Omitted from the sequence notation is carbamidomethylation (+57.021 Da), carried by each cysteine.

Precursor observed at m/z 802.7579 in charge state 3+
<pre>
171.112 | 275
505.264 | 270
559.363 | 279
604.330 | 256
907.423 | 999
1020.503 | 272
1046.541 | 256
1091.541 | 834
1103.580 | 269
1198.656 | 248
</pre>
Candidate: AVVDGHEAQIAVLGGTANVVEQTK (confidence 90%)
Chemical formula: C103H172N30O36
Calculated mass: 2405.2551 Da
Intensity explained: 80%
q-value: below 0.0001
Neutral mass: 2405.252 Da
Order not shown by the fragments: A1-V2, V3-Q9, V12-G14, G15-V19, E21-K24
Ions assigned: 171.11 b2, 505.26 y4, 604.33 y5, 907.42 b9, 1020.50 b10, 1046.54 y10, 1091.54 b11

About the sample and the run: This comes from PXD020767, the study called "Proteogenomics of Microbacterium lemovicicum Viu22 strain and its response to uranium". The sample derives from Microbacterium sp. LEw-1055. Sample details: strain: Viu22. Cleavage enzyme: trypsin. The data come from Q Exactive HF.